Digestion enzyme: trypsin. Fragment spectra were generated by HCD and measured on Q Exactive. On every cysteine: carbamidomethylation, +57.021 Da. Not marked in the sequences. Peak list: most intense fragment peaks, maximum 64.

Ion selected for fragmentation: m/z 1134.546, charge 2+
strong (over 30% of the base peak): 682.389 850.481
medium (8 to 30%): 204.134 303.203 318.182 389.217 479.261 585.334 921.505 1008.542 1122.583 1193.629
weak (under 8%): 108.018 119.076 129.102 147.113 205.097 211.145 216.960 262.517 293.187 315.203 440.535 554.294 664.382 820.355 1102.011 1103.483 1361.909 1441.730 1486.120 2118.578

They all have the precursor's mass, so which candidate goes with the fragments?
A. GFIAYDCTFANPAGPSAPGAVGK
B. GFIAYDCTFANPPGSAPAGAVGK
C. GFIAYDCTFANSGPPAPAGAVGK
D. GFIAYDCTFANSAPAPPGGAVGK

D
Matches (b and y ions) = 10 for A, 10 for B, 11 for C and 14 for D.

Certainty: 0.99
Interpreted peaks:
m/z 129.10: y1-H2O
m/z 147.11: y1
m/z 204.13: y2
m/z 205.10: b2
m/z 303.20: y3
m/z 318.18: b3
m/z 389.22: b4
m/z 479.26: internal-PPGGAV
m/z 585.33: y7
m/z 682.39: y8
m/z 850.48: y10
m/z 921.51: y11
m/z 1008.54: y12
m/z 1122.58: y13
m/z 1193.63: y14
m/z 1441.73: y16